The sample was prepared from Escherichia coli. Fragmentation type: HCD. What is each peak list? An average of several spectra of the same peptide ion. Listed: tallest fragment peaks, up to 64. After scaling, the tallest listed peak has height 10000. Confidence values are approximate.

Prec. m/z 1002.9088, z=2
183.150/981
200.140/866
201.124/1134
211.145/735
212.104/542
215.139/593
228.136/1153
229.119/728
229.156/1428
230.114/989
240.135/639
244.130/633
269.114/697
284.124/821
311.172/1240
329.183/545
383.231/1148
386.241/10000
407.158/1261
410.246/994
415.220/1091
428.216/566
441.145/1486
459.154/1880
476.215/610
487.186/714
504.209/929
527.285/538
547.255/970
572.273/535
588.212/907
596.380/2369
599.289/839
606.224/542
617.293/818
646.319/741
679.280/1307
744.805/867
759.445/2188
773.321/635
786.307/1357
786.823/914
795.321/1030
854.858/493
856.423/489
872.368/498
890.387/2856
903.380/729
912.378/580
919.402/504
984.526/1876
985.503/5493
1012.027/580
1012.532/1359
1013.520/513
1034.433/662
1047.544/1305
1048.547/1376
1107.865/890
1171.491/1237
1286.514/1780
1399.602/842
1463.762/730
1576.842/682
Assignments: y2 +SY (269.114), y7 (919.402), y8 +D (1034.433), y9 +H (1171.491), y10 +D (1286.514), y11 +I (1399.602), b4 (459.154), b5 +F (606.224), b11^2 (679.280), b12^2 +M (744.805), b13^2 +T (795.321), b15^2 +FS (912.378), b4-18 (441.145), b5-18 (588.212), b15-18^2 (903.380)
Candidate peptides:
* Q(-17.03)MDTFIDHDRDMTFSY - 99%
Modified residues: cyclisation to pyroglutamate on Q1; Elemental formula: C87H121N21O30S2; Matched intensity: 20%; Species: Escherichia coli